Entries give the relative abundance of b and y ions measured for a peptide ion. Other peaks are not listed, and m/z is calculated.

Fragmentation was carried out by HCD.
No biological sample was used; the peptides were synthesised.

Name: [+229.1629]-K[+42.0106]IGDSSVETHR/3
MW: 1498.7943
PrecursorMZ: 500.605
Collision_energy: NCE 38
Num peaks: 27
156.5926 2 y2(2+)
175.1190 28 y1
200.6415 7 b1(2+)
207.1164 5 y3(2+)
257.1835 2 b2(2+)
271.6377 3 y4(2+)
285.6943 8 b3(2+)
312.1779 12 y2
321.1719 8 y5(2+)
343.2077 12 b4(2+)
364.6879 6 y6(2+)
386.7238 11 b5(2+)
400.2757 53 b1
408.2039 5 y7(2+)
413.2256 48 y3
513.3598 31 b2
542.2681 100 y4
570.3813 17 b3
641.3365 40 y5
685.4082 50 b4
728.3686 23 y6
772.4402 19 b5
815.4006 10 y7
859.4723 30 b6
930.4276 2 y8
958.5406 3 b7
987.4490 2 y9

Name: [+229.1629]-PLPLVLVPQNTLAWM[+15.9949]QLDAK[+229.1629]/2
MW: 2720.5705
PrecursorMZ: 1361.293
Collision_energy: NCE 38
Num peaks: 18
327.2230 4 b1
376.2757 21 y1
440.3070 100 b2
447.3128 65 y2
537.3598 7 b3
562.3398 16 y3
650.4438 50 b4
675.4238 9 y4
749.5123 74 b5
803.4824 11 y5
862.5963 85 b6
950.5178 3 y6
961.6647 68 b7
1136.5972 3 y7
1186.7761 1 b9
1207.6343 2 y8
1401.8667 1 b11
1760.9203 2 y13

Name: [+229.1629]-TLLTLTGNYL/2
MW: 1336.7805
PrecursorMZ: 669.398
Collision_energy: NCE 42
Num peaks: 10
132.1019 3 y1
295.1652 10 y2
331.2179 28 b1
444.3019 57 b2
557.3860 74 b3
658.4337 100 b4
771.5178 25 b5
872.5654 11 b6
929.5869 10 b7
1043.6299 7 b8

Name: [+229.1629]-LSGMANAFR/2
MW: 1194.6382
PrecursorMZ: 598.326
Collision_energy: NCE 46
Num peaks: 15
175.1190 100 y1
322.1874 13 y2
343.2543 33 b1
393.2245 11 y3
430.2863 21 b2
487.3078 73 b3
507.2674 7 y4
578.3045 7 y5
618.3483 81 b4
689.3854 46 b5
709.3450 2 y6
766.3665 6 y7
803.4283 35 b6
853.3985 13 y8
874.4654 3 b7

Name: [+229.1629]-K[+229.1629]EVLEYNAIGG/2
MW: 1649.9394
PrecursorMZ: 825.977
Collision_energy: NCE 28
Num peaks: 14
246.1448 2 y3
529.3365 10 b5(2+)
610.8682 9 b6(2+)
667.8896 47 b7(2+)
703.4082 100 b8(2+)
716.4707 1 b2
759.9503 36 b9(2+)
788.4610 9 b10(2+)
815.5391 1 b3
928.6232 2 b4
1057.6658 3 b5
1220.7291 2 b6
1334.7720 1 b7
1405.8091 1 b8

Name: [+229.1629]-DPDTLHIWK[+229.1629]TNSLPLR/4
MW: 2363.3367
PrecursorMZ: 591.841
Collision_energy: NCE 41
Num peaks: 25
175.1190 76 y1
193.1315 1 y3(2+)
288.2030 3 y2
345.1971 100 b1
385.2558 28 y3
442.2499 9 b2
454.7374 37 b6(2+)
498.3398 6 y4
511.2794 5 b7(2+)
522.3011 4 b9(3+)
531.9857 5 y11(3+)
557.2769 86 b3
579.3638 27 y8(2+)
585.3719 11 y5
593.9980 3 b11(3+)
623.0087 2 b12(3+)
658.3245 65 b4
672.4035 90 y9(2+)
674.0562 1 y15(3+)
699.4148 10 y6
728.9455 49 y10(2+)
771.4086 60 b5
797.4750 12 y11(2+)
800.4625 14 y7
908.4675 4 b6